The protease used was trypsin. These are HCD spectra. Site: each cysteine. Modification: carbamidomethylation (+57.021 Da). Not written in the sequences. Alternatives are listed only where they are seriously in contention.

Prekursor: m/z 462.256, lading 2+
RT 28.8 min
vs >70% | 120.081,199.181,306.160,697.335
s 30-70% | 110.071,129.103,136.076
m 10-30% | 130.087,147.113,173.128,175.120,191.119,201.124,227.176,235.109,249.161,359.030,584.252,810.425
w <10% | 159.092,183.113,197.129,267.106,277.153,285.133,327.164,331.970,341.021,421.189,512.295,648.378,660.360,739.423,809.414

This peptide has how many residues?
7 amino acid residues.

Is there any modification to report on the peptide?
Negative.

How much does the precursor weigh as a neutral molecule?
Neutral mass = 2 × (m/z − 1.00728) = 922.497 Da.

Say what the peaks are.
136.076 -> immonium Y, 175.120 -> y1, 199.181 -> a2, 227.176 -> b2, 306.160 -> y2, 421.189 -> y3, 584.252 -> y4, 697.335 -> y5, 810.425 -> y6

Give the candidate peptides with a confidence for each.
IILYDMR (prob. 99%)